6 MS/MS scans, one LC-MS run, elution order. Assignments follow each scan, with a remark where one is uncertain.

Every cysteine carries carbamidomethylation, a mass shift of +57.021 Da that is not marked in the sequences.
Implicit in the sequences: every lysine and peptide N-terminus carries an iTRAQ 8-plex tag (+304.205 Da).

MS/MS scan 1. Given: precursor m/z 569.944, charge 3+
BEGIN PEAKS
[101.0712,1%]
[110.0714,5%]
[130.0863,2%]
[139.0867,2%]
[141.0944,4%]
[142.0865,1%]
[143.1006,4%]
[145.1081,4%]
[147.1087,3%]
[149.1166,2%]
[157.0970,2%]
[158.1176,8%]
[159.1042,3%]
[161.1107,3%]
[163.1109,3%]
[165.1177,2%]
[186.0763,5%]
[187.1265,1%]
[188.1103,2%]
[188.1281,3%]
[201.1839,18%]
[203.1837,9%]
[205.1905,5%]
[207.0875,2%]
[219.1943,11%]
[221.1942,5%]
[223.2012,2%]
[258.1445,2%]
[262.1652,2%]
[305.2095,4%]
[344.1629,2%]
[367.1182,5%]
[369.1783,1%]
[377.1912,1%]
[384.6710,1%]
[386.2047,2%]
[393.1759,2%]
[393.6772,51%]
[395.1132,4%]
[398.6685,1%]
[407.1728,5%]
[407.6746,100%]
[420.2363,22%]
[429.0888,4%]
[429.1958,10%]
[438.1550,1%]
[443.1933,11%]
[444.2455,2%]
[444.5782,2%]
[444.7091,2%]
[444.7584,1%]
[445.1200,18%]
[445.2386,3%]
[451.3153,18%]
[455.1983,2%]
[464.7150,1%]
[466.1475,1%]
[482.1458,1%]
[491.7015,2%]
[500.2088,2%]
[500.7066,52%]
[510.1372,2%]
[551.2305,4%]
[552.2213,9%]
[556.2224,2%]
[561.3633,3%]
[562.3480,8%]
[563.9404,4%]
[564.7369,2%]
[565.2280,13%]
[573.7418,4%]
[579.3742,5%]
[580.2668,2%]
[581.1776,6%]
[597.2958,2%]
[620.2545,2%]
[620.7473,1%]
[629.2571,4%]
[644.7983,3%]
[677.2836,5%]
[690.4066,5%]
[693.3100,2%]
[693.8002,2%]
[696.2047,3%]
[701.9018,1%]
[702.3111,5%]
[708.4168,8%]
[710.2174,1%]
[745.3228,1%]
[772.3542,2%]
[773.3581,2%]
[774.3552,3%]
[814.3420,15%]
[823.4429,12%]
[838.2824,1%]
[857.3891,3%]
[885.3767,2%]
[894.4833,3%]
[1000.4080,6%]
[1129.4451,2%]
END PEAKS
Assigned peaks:
| m/z | ion |
|---|---|
| 101.0712 | imm. Q |
| 110.0714 | imm. H |
| 305.2095 | cleaved tag |
| 395.1132 | CD[Dehydrated]H internal |
| 398.6685 | b4-H2O++ |
| 407.6746 | b4++ |
| 420.2363 | b1 |
| 443.1933 | b5++ |
| 451.3153 | y1 |
| 466.1475 | CD[Dehydrated]HA internal |
| 491.7015 | b6-H2O++ |
| 500.7066 | b6++ |
| 556.2224 | b7-H2O++ |
| 561.3633 | y2-H2O |
| 562.3480 | y2-NH3 |
| 563.9404 | p-H2O+++ |
| 565.2280 | b7++ |
| 579.3742 | y2 |
| 580.2668 | b2 |
| 620.2545 | b8-H2O++ |
| 620.7473 | b8-NH3++ |
| 629.2571 | b8++ |
| 644.7983 | y8++ |
| 677.2836 | b3 |
| 690.4066 | y3-H2O |
| 708.4168 | y3 |
| 814.3420 | b4 |
| 823.4429 | y4 |
| 857.3891 | a5 |
| 885.3767 | b5 |
| 894.4833 | y5 |
| 1000.4080 | b6 |
| 1129.4451 | b7 |
Ranked matches:
#1 DCD[Dehydrated]HADEQK (confidence 0.90)
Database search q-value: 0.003 | Observed mass: 1706.810 Da | Order not shown by the fragments: none

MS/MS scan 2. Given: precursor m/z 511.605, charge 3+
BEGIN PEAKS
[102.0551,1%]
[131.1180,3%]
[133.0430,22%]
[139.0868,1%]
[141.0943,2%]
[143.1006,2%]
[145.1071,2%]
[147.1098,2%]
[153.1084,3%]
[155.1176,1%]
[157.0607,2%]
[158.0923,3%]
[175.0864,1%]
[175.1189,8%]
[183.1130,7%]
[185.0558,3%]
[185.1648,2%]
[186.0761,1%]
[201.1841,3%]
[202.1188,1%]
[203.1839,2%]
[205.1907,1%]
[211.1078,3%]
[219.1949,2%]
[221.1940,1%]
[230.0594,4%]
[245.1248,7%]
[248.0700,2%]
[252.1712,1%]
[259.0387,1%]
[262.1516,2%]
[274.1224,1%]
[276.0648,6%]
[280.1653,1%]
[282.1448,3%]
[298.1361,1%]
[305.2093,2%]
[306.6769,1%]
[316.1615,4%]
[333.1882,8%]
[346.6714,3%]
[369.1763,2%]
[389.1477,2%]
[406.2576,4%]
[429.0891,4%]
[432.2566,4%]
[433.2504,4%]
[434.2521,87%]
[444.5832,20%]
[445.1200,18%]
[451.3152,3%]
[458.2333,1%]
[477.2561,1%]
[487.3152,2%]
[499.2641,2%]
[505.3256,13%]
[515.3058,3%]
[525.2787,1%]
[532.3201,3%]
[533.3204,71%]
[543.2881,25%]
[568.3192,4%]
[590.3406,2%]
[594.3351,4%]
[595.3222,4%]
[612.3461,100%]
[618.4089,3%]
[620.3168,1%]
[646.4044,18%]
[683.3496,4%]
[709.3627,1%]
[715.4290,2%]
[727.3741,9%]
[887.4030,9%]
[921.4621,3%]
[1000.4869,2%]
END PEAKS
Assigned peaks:
| m/z | ion |
|---|---|
| 102.0551 | imm. E |
| 133.0430 | imm. C(cam) |
| 155.1176 | T[Dehydrated]V-CO internal |
| 158.0923 | y1-NH3 |
| 175.1189 | y1 |
| 183.1130 | T[Dehydrated]V internal |
| 245.1248 | y2-NH3 |
| 248.0700 | CD-CO internal |
| 262.1516 | y2 |
| 274.1224 | LC internal |
| 276.0648 | CD internal |
| 280.1653 | PT[Dehydrated]V internal |
| 305.2093 | cleaved tag |
| 306.6769 | y6++ |
| 316.1615 | y3-NH3 |
| 333.1882 | y3 |
| 389.1477 | LCD internal |
| 406.2576 | a1 |
| 432.2566 | y4 |
| 434.2521 | b1 |
| 505.3256 | a2 |
| 533.3204 | b2 |
| 594.3351 | y6-H2O |
| 595.3222 | y6-NH3 |
| 612.3461 | y6 |
| 618.4089 | a3 |
| 646.4044 | b3 |
| 709.3627 | y7-H2O |
| 727.3741 | y7 |
| 887.4030 | y8 |
| 921.4621 | b5 |
| 1000.4869 | y9 |
Ranked matches:
#1 EVLCDPT[Dehydrated]VASR (confidence 0.90)
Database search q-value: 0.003 | Observed mass: 1531.793 Da | Order not shown by the fragments: P6-T7

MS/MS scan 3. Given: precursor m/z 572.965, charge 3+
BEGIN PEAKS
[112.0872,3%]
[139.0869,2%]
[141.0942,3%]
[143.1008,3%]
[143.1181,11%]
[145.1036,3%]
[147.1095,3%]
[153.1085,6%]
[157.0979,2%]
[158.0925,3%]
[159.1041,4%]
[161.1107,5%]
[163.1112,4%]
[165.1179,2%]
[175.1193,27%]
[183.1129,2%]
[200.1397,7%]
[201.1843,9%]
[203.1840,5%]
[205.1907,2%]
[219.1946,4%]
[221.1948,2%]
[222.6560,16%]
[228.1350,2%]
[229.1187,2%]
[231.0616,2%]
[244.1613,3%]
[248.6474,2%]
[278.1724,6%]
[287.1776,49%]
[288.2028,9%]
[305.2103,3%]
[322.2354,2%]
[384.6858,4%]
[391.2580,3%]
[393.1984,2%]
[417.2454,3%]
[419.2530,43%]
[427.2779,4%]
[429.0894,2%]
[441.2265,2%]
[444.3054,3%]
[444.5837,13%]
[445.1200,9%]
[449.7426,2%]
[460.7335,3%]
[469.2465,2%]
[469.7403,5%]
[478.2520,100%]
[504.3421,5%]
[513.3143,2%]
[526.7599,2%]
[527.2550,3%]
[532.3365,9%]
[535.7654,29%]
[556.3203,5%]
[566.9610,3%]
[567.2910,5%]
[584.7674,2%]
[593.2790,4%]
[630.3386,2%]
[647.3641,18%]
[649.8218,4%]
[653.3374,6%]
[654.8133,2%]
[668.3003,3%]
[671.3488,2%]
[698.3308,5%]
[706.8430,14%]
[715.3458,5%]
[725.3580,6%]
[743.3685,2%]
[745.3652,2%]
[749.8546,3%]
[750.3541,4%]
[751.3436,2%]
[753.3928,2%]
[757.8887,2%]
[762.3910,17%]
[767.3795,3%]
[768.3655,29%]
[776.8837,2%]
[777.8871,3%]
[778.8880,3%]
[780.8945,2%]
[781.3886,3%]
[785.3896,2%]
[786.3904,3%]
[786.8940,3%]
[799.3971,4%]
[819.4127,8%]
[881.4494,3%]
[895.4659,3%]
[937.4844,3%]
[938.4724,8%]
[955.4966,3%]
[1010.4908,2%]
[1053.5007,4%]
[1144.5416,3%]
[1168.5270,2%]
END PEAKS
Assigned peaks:
| m/z | ion |
|---|---|
| 112.0872 | imm. R-NH3 |
| 158.0925 | y1-NH3 |
| 175.1193 | y1 |
| 222.6560 | y3++ |
| 229.1187 | LD internal |
| 231.0616 | DD internal |
| 278.1724 | y4-H2O++ |
| 287.1776 | y4++ |
| 288.2028 | y2 |
| 305.2103 | cleaved tag |
| 384.6858 | y6-NH3++ |
| 391.2580 | a1 |
| 393.1984 | y6++ |
| 419.2530 | b1 |
| 427.2779 | y3-NH3 |
| 441.2265 | y7-NH3++ |
| 444.3054 | y3 |
| 449.7426 | y7++ |
| 469.2465 | y8-H2O++ |
| 469.7403 | y8-NH3++ |
| 478.2520 | y8++ |
| 504.3421 | a2 |
| 526.7599 | y9-H2O++ |
| 527.2550 | y9-NH3++ |
| 532.3365 | b2 |
| 535.7654 | y9++ |
| 556.3203 | y4-NH3 |
| 566.9610 | p-H2O+++ |
| 567.2910 | p-NH3+++ |
| 584.7674 | y10-NH3++ |
| 593.2790 | y10++ |
| 630.3386 | b3-NH3 |
| 647.3641 | b3 |
| 649.8218 | y11++ |
| 653.3374 | y5-NH3 |
| 715.3458 | b10++ |
| 745.3652 | b4-NH3 |
| 762.3910 | b4 |
| 767.3795 | y6-H2O |
| 768.3655 | y6-NH3 |
| 785.3896 | y6 |
| 819.4127 | b5 |
| 881.4494 | y7-NH3 |
| 937.4844 | y8-H2O |
| 938.4724 | y8-NH3 |
| 955.4966 | y8 |
| 1053.5007 | y9-NH3 |
| 1144.5416 | b8 |
| 1168.5270 | y10-NH3 |
Ranked matches:
#1 NLDDGIDD[Dehydrated]ERLR (confidence 0.50)
#2 NLDDGID[Dehydrated]DERLR (confidence 0.35)
Observed mass: 1715.873 Da

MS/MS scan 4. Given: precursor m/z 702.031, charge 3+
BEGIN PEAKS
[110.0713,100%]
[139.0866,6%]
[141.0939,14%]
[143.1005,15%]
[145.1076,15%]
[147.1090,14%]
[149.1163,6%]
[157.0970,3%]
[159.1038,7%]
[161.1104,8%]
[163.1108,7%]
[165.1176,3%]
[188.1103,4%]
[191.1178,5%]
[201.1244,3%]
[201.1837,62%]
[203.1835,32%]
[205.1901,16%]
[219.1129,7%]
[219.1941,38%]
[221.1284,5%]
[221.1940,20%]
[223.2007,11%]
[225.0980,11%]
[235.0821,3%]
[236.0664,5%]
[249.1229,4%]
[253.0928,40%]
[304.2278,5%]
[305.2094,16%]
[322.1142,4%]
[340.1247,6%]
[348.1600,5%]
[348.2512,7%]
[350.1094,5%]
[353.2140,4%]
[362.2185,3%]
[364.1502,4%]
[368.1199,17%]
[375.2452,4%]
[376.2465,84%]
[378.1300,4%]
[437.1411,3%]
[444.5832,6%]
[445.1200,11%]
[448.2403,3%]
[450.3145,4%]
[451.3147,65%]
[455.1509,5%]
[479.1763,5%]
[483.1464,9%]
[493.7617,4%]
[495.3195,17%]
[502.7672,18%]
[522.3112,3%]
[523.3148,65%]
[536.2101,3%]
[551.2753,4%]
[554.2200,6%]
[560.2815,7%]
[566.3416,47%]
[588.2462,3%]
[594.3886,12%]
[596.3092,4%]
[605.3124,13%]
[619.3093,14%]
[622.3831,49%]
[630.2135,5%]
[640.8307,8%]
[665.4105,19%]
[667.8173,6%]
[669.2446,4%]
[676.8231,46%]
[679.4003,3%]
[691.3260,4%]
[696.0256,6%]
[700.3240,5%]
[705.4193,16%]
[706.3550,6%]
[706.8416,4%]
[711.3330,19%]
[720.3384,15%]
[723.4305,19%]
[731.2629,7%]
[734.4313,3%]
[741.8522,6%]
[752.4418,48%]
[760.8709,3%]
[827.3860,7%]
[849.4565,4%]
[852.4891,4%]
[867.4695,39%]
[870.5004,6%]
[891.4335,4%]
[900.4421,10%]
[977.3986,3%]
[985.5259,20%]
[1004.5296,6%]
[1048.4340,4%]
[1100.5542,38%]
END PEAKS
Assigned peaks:
| m/z | ion |
|---|---|
| 110.0713 | imm. H |
| 201.1244 | VT internal |
| 221.1284 | TF-CO internal |
| 225.0980 | DH-CO internal |
| 249.1229 | TF internal |
| 253.0928 | DH internal |
| 305.2094 | cleaved tag |
| 322.1142 | HDS-H2O internal |
| 340.1247 | HDS internal |
| 348.2512 | a1 |
| 364.1502 | TFD internal |
| 368.1199 | DDH internal |
| 376.2465 | b1 |
| 378.1300 | FDD internal |
| 451.3147 | y1 |
| 455.1509 | DHDS internal |
| 479.1763 | TFDD internal |
| 483.1464 | DDHD internal |
| 493.7617 | y6-H2O++ |
| 495.3195 | a2 |
| 502.7672 | y6++ |
| 523.3148 | b2 |
| 551.2753 | y7-H2O++ |
| 560.2815 | y7++ |
| 566.3416 | y2 |
| 594.3886 | a3 |
| 619.3093 | b8++ |
| 622.3831 | b3 |
| 665.4105 | y3 |
| 667.8173 | b9-H2O++ |
| 676.8231 | b9++ |
| 691.3260 | y9++ |
| 696.0256 | p-H2O+++ |
| 705.4193 | b4-H2O |
| 711.3330 | b10-H2O++ |
| 720.3384 | b10++ |
| 723.4305 | b4 |
| 734.4313 | y4-H2O |
| 741.8522 | y10++ |
| 752.4418 | y4 |
| 760.8709 | b11-H2O++ |
| 827.3860 | b12++ |
| 849.4565 | y5-H2O |
| 852.4891 | b5-H2O |
| 867.4695 | y5 |
| 870.5004 | b5 |
| 985.5259 | b6 |
| 1004.5296 | y6 |
| 1100.5542 | b7 |
Ranked matches:
#1 AFVTFDDHDSVDK (confidence 0.99)
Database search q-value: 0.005 | Observed mass: 2103.071 Da | Order not shown by the fragments: none

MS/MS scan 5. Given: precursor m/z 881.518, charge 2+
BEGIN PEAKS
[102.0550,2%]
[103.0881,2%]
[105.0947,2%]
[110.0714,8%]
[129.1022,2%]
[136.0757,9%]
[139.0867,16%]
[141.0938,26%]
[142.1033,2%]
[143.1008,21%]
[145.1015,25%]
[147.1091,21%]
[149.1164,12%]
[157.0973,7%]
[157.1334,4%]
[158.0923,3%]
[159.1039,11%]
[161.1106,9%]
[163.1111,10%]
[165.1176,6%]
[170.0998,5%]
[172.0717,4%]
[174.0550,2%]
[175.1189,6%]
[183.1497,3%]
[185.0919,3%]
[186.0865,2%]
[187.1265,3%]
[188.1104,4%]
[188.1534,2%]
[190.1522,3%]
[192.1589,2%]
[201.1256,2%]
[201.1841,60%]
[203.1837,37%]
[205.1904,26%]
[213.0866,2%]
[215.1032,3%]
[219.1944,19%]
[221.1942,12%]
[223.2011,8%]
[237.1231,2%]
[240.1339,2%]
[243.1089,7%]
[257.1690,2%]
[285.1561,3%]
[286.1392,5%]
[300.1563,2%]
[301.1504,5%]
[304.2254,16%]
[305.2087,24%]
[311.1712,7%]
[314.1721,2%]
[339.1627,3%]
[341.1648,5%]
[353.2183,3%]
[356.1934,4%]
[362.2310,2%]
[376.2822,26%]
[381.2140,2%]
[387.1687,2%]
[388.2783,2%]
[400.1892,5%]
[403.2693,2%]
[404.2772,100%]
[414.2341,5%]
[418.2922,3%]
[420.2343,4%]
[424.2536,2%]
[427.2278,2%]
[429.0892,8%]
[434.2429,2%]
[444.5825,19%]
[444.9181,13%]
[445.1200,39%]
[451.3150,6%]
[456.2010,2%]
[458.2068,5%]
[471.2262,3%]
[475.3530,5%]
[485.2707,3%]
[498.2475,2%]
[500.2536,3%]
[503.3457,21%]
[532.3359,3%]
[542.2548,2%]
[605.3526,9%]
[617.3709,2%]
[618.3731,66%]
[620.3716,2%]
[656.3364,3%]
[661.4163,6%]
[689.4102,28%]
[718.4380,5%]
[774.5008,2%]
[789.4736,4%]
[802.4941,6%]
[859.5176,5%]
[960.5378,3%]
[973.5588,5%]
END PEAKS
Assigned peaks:
| m/z | ion |
|---|---|
| 243.1089 | GNA internal |
| 285.1561 | LGN internal |
| 286.1392 | VDA internal |
| 300.1563 | DAL internal |
| 305.2087 | cleaved tag |
| 339.1627 | AID[Dehydrated]G internal |
| 356.1934 | ALGN internal |
| 376.2822 | a1 |
| 404.2772 | b1 |
| 451.3150 | y1 |
| 475.3530 | a2 |
| 503.3457 | b2 |
| 605.3526 | y3 |
| 618.3731 | b3 |
| 661.4163 | a4 |
| 689.4102 | b4 |
| 718.4380 | y4 |
| 774.5008 | a5 |
| 789.4736 | y5 |
| 802.4941 | b5 |
| 859.5176 | b6 |
| 960.5378 | y7 |
| 973.5588 | b7 |
Ranked matches:
#1 VVDALGNAID[Dehydrated]GK (confidence 0.85)
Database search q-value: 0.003 | Observed mass: 1761.021 Da | Order not shown by the fragments: D10-G11

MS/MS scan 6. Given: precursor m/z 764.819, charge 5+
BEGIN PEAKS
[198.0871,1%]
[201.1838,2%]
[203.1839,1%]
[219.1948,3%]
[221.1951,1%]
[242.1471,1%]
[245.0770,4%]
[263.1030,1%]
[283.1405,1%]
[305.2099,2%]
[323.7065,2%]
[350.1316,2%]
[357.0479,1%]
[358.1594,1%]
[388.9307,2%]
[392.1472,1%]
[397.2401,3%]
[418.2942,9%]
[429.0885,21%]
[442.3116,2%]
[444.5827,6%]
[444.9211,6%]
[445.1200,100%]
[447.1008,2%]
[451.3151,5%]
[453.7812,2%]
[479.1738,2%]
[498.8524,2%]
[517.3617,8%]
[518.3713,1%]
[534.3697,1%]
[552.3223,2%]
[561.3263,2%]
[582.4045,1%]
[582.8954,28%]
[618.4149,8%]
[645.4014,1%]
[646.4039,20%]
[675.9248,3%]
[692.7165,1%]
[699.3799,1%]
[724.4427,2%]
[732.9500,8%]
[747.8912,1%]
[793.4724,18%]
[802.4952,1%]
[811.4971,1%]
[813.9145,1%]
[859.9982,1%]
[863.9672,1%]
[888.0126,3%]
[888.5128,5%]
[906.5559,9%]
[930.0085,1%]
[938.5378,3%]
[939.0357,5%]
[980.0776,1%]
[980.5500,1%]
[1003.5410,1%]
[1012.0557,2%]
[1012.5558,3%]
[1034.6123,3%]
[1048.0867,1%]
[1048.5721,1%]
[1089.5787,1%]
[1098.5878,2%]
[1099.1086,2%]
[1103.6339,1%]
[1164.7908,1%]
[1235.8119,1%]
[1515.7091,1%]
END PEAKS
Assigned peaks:
| m/z | ion |
|---|---|
| 242.1471 | LQ internal |
| 245.0770 | DE internal |
| 263.1030 | FD internal |
| 305.2099 | cleaved tag |
| 350.1316 | SFD internal |
| 358.1594 | DEI internal |
| 388.9307 | y5+++ |
| 392.1472 | FDE internal |
| 418.2942 | b1 |
| 442.3116 | y2++ |
| 451.3151 | y1 |
| 479.1738 | SFDE internal |
| 498.8524 | y3++ |
| 517.3617 | b2 |
| 518.3713 | b2 iso1 |
| 534.3697 | y4++ |
| 582.8954 | y5++ |
| 618.4149 | y6++ |
| 646.4039 | b3 |
| 675.9248 | y7++ |
| 724.4427 | y8-NH3++ |
| 732.9500 | y8++ |
| 793.4724 | b4 |
| 888.0126 | y12++ |
| 888.5128 | y12++ iso1 |
| 906.5559 | b5 |
| 938.5378 | y13++ |
| 939.0357 | y13++ iso1 |
| 1003.5410 | y14-NH3++ |
| 1012.0557 | y14++ |
| 1012.5558 | y14++ iso1 |
| 1034.6123 | b6 |
| 1089.5787 | y16-NH3++ |
| 1103.6339 | b7-H2O |
| 1164.7908 | y5 |
| 1235.8119 | y6 |
Ranked matches:
#1 IVEFLQSFDEITAM[Oxidation]TGD[Dehydrated]GVNDAPALKK (confidence 0.50)
#2 IVEFLQSFDEITAM[Oxidation]T[Dehydrated]GDGVNDAPALKK (confidence 0.25)
Observed mass: 3819.059 Da

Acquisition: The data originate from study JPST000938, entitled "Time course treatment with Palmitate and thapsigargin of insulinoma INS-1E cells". The sample under study is from Rattus rattus. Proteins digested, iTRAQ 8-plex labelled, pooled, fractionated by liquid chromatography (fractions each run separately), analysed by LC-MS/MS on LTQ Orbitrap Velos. Recorded for this sample: material: INS-1E insulinoma cells; strain: INS-1E. The digest was prepared with trypsin. Acquisition: HCD on LTQ Orbitrap Velos.